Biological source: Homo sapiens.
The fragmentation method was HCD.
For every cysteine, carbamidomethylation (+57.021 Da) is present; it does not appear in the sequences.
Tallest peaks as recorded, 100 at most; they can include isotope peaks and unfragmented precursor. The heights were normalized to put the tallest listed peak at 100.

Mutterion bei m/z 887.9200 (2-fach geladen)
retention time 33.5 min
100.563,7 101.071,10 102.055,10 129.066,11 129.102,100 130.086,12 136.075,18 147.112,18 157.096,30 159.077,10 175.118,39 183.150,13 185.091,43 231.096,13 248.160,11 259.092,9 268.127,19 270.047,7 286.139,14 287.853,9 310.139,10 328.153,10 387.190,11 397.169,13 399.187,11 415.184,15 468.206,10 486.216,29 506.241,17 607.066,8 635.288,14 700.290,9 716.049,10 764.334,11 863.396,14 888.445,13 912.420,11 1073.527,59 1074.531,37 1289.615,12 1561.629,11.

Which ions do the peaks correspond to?
* 129.102 = y1-18
* 1073.527 = y9
* 185.091 = b2
* 1074.531 = y9 M+1
* 157.096 = a2
* 486.216 = b5
* 268.127 = b3-18
* 147.112 = y1
* 506.241 = y4
* 415.184 = b4
* 863.396 = y7
* 635.288 = y5
* 286.139 = b3
* 397.169 = b4-18
* 231.096 = int TE
* 1289.615 = y11
* 130.086 = y1-17
* 399.187 = int PTEA
* 764.334 = y6
* 248.160 = y2
* 912.420 = b9
* 468.206 = b5-18
* 102.055 = imm(E)
* 159.077 = int AS
* 259.092 = int EE

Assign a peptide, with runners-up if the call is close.
SPTEASQ(deam)PIVEEEETK [high]; alternatively SPTEASQPIVEEEETK with an M+1 precursor [very low]

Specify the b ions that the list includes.
b2, b3, b4, b5 and b9.